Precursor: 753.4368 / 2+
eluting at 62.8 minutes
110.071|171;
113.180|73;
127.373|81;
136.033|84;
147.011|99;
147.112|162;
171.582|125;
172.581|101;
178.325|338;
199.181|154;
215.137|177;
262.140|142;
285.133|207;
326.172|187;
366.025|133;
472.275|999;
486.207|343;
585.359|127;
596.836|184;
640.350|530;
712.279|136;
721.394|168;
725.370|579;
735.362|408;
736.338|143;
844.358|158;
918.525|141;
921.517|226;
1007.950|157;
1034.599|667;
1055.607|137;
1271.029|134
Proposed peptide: LISHAQASLIPLDK
P(correct): 65%
Other contenders: LISHAQASLIPIDK, probability 15%; LISHAQASLLPLDK, probability 15%
Peak identities (top candidate):
- y4, 472.275
- b10, 1034.599
- y12^2, 640.350
- b9, 921.517
- internal PLD, 326.172
- y11^2, 596.836
- H immonium, 110.071
- b7, 721.394
- y1, 147.112
- a2, 199.181
- y2, 262.140
- y10, 1055.607
- y5, 585.359

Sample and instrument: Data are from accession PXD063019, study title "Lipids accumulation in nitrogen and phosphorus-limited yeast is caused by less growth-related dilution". Organisms in this study: Yarrowia lipolytica and Rhodotorula toruloides. Recorded for this sample: strain: IFO0880; material: cells; method: label-free data-dependent acquisition, Orbitrap Fusion Lumos. Digested with trypsin. Precursor fragmentation: HCD.